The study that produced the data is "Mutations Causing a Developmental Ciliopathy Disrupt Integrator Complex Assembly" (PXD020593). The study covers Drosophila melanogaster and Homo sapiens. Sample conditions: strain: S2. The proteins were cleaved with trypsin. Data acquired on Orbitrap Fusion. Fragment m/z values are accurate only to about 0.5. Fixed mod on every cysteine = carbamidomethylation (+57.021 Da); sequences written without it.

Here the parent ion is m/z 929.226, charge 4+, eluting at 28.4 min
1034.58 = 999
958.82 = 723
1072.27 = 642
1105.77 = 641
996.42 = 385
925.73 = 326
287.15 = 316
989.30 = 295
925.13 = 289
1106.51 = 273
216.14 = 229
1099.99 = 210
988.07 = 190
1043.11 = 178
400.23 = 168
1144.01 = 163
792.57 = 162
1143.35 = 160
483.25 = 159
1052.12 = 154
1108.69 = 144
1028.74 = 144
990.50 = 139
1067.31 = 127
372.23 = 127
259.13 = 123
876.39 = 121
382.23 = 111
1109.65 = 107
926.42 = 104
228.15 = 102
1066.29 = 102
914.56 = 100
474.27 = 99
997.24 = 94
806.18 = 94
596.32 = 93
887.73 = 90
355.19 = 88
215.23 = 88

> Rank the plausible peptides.
TGGALTLNLVNEDTVIKFEDNETHIICGGKPTTR
Confidence: very high, 99%

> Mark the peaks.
{"y27+++": 1034.58, "y25+++": 958.82, "y28+++": 1072.27, "y29+++": 1105.77, "y26+++": 996.42, "y24+++": 925.73, "b4": 287.15, "y9": 989.30, "prec-H2O++++": 925.13, "b3": 216.14, "y17++": 988.07, "y18-H2O++": 1043.11, "b5": 400.23, "y14++": 792.57, "y30+++": 1143.35, "b6-H2O": 483.25, "y18++": 1052.12, "y19++": 1108.69, "y9 isotope": 990.50, "a5": 372.23, "y2-NH3 or a4": 259.13, "y8": 876.39, "b5-H2O": 382.23, "b20++": 1066.29, "y16++": 914.56, "y4": 474.27, "b7-H2O": 596.32, "y23+++": 887.73}

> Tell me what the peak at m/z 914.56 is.
The signal at m/z 914.56 corresponds to y16++, namely the last 16 residues (EDNETHIICGGKPTTR), charge 2+.

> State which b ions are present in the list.
b3, b4, b5 and b20.

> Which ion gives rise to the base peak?
At m/z 1034.58: y27+++, corresponding to the last 27 residues (NLVNEDTVIKFEDNETHIICGGKPTTR), charge 3+.

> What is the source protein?
Integrator complex subunit 9 (IntS9, Q95TS5, Drosophila melanogaster), residues 607 to 640.